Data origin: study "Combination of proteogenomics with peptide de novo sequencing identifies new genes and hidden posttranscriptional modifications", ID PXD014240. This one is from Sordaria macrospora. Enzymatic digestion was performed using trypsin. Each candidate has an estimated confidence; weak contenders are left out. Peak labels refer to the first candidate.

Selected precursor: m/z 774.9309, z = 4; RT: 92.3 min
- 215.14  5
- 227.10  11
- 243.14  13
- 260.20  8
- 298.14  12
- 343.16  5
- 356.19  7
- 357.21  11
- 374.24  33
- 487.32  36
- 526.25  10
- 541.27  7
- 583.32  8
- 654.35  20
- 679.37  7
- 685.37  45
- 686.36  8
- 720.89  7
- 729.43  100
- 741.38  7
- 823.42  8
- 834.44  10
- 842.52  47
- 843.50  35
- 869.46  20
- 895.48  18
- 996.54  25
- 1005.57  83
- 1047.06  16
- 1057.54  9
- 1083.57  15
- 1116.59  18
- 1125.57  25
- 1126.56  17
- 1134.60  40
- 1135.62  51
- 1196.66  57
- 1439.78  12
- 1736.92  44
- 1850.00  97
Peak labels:
215.14 internal-LT
227.10 internal-PE
243.14 internal-IE
260.20 y2
298.14 internal-PEA
356.19 internal-LNQ
357.21 y3-17
374.24 y3
487.32 y4
685.37 b6
729.43 y6
842.52 y7
895.48 b8
996.54 b9
1005.57 y8
1083.57 b10
1116.59 y9-18
1134.60 y9
1135.62 y9 M+1
1196.66 b11
1439.78 b13
1736.92 b16
1850.00 b17
Interpretation: ALRENTPLTSIKDPEALIEYLNQLNLK, probability 99%
Formula: C138H230N36O44; Calculated monoisotopic mass: 3095.6867 Da; Mass error: +2.5 ppm; Bond coverage: 15 of 26; Order taken from the database: A1-T6, P7-L8, K12-D13, P14-A16, N22-Q23, L26-K27